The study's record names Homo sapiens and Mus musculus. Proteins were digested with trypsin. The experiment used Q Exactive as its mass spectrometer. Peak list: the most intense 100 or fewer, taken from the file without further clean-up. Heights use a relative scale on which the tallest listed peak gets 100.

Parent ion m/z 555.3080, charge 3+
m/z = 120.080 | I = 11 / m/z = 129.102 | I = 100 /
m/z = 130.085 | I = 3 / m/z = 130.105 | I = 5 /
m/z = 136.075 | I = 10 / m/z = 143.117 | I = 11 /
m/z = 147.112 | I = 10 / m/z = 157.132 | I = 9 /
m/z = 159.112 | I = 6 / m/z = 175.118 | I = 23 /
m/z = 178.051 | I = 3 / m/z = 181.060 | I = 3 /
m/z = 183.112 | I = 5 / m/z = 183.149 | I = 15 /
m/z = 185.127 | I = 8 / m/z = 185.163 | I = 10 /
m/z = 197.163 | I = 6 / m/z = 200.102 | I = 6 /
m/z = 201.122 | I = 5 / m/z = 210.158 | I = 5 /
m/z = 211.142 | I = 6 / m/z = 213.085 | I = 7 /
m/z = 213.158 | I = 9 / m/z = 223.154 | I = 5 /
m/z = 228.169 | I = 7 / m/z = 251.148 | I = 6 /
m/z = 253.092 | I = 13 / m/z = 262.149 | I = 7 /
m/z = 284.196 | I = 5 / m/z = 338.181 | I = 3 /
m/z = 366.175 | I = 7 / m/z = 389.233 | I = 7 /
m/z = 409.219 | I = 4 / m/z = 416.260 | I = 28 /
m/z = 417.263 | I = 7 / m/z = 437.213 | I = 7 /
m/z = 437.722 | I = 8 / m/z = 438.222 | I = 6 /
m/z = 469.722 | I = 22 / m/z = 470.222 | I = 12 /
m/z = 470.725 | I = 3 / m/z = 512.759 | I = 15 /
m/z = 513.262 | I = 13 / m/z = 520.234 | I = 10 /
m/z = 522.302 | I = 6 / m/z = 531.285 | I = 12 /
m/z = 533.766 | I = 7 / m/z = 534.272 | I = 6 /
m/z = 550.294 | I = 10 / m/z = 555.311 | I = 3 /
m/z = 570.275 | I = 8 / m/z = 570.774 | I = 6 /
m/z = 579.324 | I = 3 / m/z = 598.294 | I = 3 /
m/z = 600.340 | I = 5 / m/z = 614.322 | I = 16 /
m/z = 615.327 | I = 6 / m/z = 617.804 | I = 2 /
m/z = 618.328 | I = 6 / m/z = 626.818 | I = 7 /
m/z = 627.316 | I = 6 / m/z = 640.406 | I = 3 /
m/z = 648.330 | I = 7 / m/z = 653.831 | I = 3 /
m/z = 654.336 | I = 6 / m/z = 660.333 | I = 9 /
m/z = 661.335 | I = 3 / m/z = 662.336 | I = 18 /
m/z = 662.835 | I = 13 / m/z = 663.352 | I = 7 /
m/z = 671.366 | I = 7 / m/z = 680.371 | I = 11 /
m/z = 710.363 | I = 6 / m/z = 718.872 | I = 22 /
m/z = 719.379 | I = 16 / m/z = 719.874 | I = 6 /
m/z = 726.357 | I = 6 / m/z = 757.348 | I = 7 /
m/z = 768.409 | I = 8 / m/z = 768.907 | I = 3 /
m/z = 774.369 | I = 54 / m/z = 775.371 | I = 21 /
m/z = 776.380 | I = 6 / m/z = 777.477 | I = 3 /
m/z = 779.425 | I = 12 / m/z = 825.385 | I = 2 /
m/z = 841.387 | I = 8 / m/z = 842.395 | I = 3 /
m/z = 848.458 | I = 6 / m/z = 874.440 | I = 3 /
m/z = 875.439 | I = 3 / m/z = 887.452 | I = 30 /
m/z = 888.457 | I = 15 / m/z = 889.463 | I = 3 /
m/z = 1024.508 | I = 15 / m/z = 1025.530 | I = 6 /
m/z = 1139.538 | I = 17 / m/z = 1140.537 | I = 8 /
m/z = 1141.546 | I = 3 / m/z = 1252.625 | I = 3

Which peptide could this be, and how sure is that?
KVLAIDHLNEDQLR
Reliability: very strong
Other possibilities: -

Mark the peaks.
- y1, 175.118
- b2-H2O, 210.158
- b2-NH3, 211.142
- b2, 228.169
- int. VLA, 284.196
- int. IDH, 366.175
- b7²⁺, 389.233
- y3, 416.260
- y3+i, 417.263
- int. AIDH, 437.213
- y8²⁺, 512.759
- y8²⁺+i, 513.262
- y4, 531.285
- y9²⁺, 570.275
- y9²⁺+i, 570.774
- y10-H2O²⁺, 617.804
- y10²⁺, 626.818
- y10²⁺+i, 627.316
- b6, 640.406
- y5, 660.333
- y5+i, 661.335
- y11²⁺, 662.336
- y11²⁺+i, 662.835
- y12-NH3²⁺, 710.363
- y12²⁺, 718.872
- y12²⁺+i, 719.379
- y6-NH3, 757.348
- y13²⁺, 768.409
- y13²⁺+i, 768.907
- y6, 774.369
- y6+i, 775.371
- y6+2i, 776.380
- y7, 887.452
- y7+i, 888.457
- y7+2i, 889.463
- y8, 1024.508
- y9, 1139.538
- y9+i, 1140.537
- y9+2i, 1141.546
- y10, 1252.625

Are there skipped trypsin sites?
Missed after K1; count 1.

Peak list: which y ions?
y1, y3, y4, y5, y6, y7, y8, y9, y10, y11, y12 and y13.

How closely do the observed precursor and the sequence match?
Theory gives m/z 555.3090; the error is then -1.9 ppm.